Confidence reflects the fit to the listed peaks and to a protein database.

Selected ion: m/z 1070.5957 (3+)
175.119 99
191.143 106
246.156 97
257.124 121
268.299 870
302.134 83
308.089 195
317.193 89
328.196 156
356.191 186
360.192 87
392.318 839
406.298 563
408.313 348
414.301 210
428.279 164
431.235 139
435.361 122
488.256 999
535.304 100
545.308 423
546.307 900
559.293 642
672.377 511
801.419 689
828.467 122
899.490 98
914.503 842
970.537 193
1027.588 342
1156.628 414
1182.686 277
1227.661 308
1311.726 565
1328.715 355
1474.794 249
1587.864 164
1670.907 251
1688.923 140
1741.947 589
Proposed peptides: not identified
Precursor neutral mass: 3208.765 Da

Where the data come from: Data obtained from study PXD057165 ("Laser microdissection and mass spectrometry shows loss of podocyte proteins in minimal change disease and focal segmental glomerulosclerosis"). Organism(s): Homo sapiens. Recorded for this sample: material: kidney glomeruli (laser-microdissected, FFPE biopsy); clinical group: primary focal segmental glomerulosclerosis. Enzyme used for proteolysis: trypsin. The experiment used Q Exactive as its mass spectrometer.